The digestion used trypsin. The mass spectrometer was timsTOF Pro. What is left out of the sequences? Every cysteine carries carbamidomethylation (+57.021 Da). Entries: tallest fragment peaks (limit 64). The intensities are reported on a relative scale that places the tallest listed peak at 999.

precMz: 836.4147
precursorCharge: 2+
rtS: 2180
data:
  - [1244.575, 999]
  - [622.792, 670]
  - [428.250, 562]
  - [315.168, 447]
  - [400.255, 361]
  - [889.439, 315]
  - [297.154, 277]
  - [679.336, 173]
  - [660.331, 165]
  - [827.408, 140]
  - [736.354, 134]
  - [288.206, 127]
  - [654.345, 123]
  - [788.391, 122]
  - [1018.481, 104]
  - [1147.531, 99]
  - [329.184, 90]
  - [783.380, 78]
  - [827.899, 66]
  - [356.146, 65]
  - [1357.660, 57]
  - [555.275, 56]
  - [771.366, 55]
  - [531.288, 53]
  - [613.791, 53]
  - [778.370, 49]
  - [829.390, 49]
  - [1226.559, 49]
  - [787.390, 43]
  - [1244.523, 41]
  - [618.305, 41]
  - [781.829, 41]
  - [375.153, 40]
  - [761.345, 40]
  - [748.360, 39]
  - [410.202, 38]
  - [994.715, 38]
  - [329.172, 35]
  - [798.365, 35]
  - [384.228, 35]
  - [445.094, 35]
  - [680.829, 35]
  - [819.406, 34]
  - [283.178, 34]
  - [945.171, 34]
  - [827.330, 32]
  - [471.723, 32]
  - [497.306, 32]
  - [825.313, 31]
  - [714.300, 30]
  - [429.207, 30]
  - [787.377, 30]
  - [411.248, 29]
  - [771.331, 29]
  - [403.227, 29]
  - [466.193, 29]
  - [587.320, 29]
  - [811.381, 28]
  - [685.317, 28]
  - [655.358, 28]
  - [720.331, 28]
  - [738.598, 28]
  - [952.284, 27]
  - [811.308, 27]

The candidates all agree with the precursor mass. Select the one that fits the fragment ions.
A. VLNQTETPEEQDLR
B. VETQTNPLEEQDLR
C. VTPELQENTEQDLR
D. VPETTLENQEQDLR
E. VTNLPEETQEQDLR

E
Matching b and y ions: 4 for A, 4 for B, 5 for C, 5 for D and 16 for E.

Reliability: almost certain
Peak labels:
* 1244.58 = y10
* 622.79 = y10 2+
* 428.25 = b4
* 315.17 = b3
* 400.26 = a4
* 889.44 = y7
* 297.15 = b3-H2O
* 679.34 = y11 2+
* 660.33 = y5
* 827.41 = precursor-H2O 2+
* 736.35 = y12 2+
* 288.21 = y2
* 654.35 = b6
* 788.39 = y6
* 1018.48 = y8
* 1147.53 = y9
* 329.18 = int. TNL
* 827.90 = precursor-NH3 2+
* 356.15 = int. PEE
* 1357.66 = y11
* 771.37 = y6-NH3
* 531.29 = y4
* 613.79 = y10-H2O 2+
* 778.37 = y13-NH3 2+
* 1226.56 = y10-H2O
* 403.23 = y3